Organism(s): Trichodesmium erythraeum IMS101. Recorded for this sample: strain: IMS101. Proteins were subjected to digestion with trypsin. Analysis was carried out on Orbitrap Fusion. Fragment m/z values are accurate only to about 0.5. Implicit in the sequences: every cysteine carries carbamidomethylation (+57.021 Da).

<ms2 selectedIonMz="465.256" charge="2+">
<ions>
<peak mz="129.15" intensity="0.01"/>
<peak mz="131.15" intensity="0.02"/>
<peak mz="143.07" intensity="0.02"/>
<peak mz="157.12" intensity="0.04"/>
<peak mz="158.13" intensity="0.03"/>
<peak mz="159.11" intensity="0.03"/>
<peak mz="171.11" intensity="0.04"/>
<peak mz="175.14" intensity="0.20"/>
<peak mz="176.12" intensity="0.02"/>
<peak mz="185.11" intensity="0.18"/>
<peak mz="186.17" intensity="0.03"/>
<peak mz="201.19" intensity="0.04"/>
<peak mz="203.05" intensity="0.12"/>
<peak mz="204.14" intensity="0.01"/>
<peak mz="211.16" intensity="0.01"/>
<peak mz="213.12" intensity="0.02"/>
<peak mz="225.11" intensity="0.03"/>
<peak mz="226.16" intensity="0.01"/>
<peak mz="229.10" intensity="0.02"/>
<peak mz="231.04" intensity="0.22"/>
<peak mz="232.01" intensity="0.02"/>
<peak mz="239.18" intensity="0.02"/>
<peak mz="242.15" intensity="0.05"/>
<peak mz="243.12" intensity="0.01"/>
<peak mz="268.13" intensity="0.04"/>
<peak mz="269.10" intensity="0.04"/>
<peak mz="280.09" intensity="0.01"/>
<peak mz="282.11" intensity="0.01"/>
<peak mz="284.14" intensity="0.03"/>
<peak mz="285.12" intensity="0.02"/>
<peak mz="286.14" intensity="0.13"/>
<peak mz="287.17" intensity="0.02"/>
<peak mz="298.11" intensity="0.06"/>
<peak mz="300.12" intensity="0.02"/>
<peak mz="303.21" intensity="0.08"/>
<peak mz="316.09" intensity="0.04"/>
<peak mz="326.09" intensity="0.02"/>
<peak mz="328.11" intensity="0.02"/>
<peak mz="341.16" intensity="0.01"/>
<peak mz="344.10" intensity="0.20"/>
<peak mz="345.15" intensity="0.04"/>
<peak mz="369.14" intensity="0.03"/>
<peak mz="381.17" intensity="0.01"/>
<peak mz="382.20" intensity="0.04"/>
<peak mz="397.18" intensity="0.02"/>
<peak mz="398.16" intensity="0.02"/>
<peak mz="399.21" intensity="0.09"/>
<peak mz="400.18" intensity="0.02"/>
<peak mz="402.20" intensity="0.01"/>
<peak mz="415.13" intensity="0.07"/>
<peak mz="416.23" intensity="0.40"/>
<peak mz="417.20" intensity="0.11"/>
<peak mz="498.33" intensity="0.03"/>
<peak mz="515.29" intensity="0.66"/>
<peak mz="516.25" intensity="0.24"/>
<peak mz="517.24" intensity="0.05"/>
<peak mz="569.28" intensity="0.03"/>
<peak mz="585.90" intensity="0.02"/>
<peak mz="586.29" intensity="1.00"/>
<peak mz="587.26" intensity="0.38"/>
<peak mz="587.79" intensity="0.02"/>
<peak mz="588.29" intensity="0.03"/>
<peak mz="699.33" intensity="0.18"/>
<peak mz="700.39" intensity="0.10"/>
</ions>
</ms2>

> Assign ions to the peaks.
175.14 -> y1, 303.21 -> y2, 416.23 -> y3, 515.29 -> y4, 586.29 -> y5, 699.33 -> y6, 231.04 -> b2, 344.10 -> b3, 415.13 -> b4, 157.12 -> y1-H2O, 286.14 -> y2-NH3, 399.21 -> y3-NH3, 498.33 -> y4-NH3, 569.28 -> y5-NH3, 326.09 -> b3-H2O, 203.05 -> a2, 316.09 -> a3, 400.18 -> y3-NH3 isotope, 417.20 -> y3 isotope, 516.25 -> y4 isotope, 587.26 -> y5 isotope, 700.39 -> y6 isotope

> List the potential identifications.
DDLAVLQR, probability 99%

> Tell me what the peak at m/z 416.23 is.
m/z 416.23 is assigned as y3, that is, the last 3 residues (LQR), charge 1+.